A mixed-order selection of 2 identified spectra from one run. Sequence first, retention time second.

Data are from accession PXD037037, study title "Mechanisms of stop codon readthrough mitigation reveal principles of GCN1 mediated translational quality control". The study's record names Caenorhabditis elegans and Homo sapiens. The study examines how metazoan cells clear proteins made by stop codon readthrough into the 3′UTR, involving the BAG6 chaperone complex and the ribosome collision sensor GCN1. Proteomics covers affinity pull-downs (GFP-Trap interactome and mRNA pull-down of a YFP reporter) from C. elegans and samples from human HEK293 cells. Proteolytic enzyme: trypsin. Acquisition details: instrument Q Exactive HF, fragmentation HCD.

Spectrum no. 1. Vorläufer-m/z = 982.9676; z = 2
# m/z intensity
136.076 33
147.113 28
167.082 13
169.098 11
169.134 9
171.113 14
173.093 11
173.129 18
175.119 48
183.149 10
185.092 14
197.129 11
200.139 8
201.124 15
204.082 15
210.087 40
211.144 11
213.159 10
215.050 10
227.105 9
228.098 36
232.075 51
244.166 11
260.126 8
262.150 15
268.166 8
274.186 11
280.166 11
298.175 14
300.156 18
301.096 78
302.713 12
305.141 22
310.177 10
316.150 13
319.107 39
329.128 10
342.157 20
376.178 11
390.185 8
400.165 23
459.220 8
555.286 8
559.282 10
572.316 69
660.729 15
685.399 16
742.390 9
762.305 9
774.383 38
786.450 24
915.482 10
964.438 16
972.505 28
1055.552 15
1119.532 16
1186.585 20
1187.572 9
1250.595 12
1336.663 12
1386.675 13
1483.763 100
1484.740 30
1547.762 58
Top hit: AC[Carbamidomethyl]SVPSLMM[Oxidation]GETLPNVSR
How sure: 90%
Not ruled out: AC[Carbamidomethyl]SVPSLM[Oxidation]MGETLPNVSR [10%]
The fragments leave the site open.
Labelled peaks, taking the likeliest candidate:
167.08	int. PS-H2O
169.13	int. VP-CO
173.13	int. SL-CO
175.12	y1
183.15	int. LP-CO
185.09	int. PS
197.13	int. VP
201.12	int. SL
204.08	a2
211.14	int. LP
232.08	b2
262.15	y2
280.17	int. PSL-H2O
298.18	int. PSL
301.10	b3-H2O
319.11	b3
400.17	b4-H2O
555.29	y5-NH3
572.32	y5
685.40	y6
774.38	y14++
786.45	y7
915.48	y8
972.51	y9
1055.55	y10-CH4SO
1119.53	y10
1186.59	y11-CH4SO
1250.60	y11
1483.76	y14-CH4SO
1547.76	y14
Elution time: 121.7 minutes

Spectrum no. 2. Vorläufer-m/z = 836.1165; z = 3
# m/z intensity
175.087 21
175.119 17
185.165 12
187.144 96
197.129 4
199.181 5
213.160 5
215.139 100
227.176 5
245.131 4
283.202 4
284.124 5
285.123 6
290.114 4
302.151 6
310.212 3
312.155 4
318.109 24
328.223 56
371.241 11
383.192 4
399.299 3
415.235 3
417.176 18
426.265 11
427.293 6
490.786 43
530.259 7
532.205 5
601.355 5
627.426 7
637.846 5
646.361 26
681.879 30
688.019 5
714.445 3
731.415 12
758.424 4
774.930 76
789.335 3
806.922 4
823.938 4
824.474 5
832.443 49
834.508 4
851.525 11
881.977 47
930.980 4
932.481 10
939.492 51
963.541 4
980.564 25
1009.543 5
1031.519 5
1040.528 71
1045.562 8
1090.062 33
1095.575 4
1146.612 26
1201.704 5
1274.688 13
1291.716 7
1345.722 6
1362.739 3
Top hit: TILVW[Oxidation]DVDSVAPVDEGPIGRPVR
How sure: 90%
Labelled peaks:
175.12	y1
185.17	int. LV-CO
187.14	a2
197.13	b2-H2O
199.18	int. IL-CO
213.16	int. LV
215.14	b2
227.18	int. IL
284.12	int. EGP
290.11	int. W[Oxidation]D-CO
302.15	int. VW[Oxidation]
310.21	b3-H2O
312.16	int. PVD
318.11	int. W[Oxidation]D
328.22	b3
371.24	y3
383.19	int. APVD
399.30	a4
415.24	int. LVW[Oxidation]
417.18	int. VW[Oxidation]D
426.27	y8++
427.29	b4
490.79	y9++
530.26	int. LVW[Oxidation]D
532.21	int. W[Oxidation]DVD
637.85	y12-NH3++
646.36	y12++
681.88	y13++
731.42	y14++
774.93	y15++
823.94	y16-NH3++
832.44	y16++
851.53	y8
881.98	y17++
930.98	y18-NH3++
939.49	y18++
963.54	y9-NH3
980.56	y9
1031.52	y19-H2O++
1040.53	y19++
1090.06	y20++
1146.61	y21++
1274.69	y12-NH3
1291.72	y12
1345.72	y13-NH3
1362.74	y13
Elution time: 140.9 minutes